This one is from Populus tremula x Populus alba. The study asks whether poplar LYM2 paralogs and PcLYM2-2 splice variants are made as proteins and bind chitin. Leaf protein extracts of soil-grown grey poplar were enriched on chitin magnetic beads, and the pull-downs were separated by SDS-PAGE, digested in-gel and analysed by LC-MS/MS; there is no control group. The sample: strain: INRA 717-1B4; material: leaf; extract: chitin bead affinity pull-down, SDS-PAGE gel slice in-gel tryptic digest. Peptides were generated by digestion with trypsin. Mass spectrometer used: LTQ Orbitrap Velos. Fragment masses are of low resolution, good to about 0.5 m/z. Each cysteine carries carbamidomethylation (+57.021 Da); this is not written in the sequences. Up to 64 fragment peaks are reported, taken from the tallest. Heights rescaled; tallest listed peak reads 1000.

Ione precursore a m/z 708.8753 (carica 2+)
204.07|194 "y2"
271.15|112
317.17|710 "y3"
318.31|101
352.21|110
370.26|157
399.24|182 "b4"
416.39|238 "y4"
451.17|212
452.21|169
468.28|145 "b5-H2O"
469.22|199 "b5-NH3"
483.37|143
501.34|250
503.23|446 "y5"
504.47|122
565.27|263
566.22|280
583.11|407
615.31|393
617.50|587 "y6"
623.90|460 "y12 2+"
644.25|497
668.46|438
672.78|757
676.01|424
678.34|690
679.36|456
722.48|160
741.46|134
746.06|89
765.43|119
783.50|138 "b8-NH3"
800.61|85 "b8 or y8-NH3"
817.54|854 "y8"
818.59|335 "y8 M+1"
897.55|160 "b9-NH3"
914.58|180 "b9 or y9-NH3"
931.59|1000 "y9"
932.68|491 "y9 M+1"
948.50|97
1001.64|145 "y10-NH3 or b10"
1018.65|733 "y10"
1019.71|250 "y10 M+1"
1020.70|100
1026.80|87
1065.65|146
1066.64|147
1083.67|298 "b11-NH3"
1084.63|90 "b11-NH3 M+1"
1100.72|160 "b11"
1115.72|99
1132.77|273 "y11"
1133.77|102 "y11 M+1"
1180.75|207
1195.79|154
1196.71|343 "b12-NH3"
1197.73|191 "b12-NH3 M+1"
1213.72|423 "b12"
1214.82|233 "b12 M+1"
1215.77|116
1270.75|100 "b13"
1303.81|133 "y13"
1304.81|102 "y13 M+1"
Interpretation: IGNNSNISNSVIGK - firm, 99%
Modified residues: none
Elemental formula: C58H101N19O22
Calculated monoisotopic mass: 1415.7369 Da
Error: -0.6 ppm
Matched intensity: 57%
Cleavages seen: 12 of 13
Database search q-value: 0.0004